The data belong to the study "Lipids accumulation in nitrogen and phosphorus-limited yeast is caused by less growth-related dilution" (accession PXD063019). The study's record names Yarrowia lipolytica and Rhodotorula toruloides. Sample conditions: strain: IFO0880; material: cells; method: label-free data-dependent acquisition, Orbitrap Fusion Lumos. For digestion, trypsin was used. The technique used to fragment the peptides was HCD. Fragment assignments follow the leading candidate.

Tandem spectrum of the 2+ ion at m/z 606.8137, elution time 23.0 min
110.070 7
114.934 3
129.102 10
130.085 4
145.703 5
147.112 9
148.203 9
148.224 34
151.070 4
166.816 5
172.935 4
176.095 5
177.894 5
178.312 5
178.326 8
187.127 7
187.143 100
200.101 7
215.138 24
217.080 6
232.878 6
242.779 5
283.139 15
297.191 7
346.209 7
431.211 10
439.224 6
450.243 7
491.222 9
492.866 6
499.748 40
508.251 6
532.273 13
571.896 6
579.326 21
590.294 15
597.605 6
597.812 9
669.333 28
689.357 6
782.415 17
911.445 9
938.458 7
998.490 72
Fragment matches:
mz,ion
147.112,y1
346.209,y3
532.273,y5
669.333,y6
782.415,y7
998.490,y9
499.748,y9^2
215.138,b2
431.211,b4
938.458,b9
129.102,y1-18
130.085,y1-17
187.143,a2
597.812,precursor-18^2
200.101,internal-AQ
217.080,internal-SE
110.070,imm(H)
Candidate sequences:
* TISEIHADAQK | confident, 99%
Chemical formula: C51H85N15O19; Intensity explained: 62%; Backbone bonds with an ion: 7 of 10; Neutral mass: 1211.613 Da